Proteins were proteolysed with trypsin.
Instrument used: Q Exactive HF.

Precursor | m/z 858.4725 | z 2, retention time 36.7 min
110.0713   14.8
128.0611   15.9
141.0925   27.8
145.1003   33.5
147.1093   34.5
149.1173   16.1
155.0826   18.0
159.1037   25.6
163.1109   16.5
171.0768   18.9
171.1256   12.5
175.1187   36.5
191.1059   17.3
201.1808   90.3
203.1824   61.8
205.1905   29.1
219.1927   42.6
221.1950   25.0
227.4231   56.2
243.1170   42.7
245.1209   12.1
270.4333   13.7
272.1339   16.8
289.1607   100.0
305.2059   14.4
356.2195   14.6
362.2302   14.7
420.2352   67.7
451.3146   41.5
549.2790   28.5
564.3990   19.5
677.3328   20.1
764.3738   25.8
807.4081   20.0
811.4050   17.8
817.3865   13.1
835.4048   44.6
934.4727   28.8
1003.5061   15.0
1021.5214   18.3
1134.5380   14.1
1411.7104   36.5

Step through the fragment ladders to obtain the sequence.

The 2+ precursor ion, m/z 858.4725, has neutral mass 1714.930 Da.

b ions in order from the N-terminus, measured from a proton (1.007):
b1 420.2352: +419.2279 = D with the terminal +304.21
b2 549.2790: +129.0438 = E
b3 677.3328: +128.0538 = Q
b4 764.3738: +87.0410 = S
b5 835.4048: +71.0310 = A
b6 934.4727: +99.0679 = V
Taking water and the last b ion from MH+ leaves 763.45 = a stretch of undetermined residues

These singly charged ions give only part of the sequence: (+304.21)-DEQSAV<763.45>.

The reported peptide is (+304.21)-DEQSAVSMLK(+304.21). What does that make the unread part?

SMLK(+304.21) weighs 763.457, for the gap of 763.45.
The whole peptide comes to 1714.938 Da, against 1714.930 measured.

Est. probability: 0.99
What each peak is: 420.24 = b(1), 451.31 = y(1), 549.28 = b(2), 564.40 = y(2), 677.33 = b(3), 764.37 = b(4), 807.41 = a(5), 817.39 = b(5)-H2O, 835.40 = b(5), 934.47 = b(6), 1003.51 = b(7)-H2O, 1134.54 = b(8)-H2O